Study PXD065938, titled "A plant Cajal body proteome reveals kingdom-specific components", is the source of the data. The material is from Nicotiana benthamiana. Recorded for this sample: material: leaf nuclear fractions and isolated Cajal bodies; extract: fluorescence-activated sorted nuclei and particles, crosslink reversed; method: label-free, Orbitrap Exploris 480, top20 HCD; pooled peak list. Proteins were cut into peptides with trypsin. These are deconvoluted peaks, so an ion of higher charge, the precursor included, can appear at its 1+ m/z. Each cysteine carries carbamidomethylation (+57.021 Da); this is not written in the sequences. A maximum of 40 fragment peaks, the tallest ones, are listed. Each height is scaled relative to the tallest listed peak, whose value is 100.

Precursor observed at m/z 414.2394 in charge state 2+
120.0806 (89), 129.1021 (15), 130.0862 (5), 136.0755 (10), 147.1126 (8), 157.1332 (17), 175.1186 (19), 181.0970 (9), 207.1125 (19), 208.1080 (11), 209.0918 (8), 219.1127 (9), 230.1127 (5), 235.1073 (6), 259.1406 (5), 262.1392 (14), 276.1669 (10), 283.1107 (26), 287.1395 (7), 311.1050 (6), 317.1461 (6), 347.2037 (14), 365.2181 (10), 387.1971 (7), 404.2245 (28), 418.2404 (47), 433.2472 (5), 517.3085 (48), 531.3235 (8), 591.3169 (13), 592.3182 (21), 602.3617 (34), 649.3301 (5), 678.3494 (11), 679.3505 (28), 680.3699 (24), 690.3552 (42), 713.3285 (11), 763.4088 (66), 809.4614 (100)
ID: QPAIAATR
Confidence: very high
Other possibilities: -
Modifications: none
Calculated monoisotopic mass: 826.4661 Da
Mass error: -2.2 ppm
Bond coverage: 6 of 7
Precursor neutral mass: 826.464 Da
Residues the ladder does not order: Q1-P2
Explained peaks:
m/z 175.1186: y1
m/z 208.1080: b2-18
m/z 209.0918: b2-17
m/z 259.1406: y2-17
m/z 276.1669: y2
m/z 347.2037: y3
m/z 418.2404: y4
m/z 531.3235: y5
m/z 602.3617: y6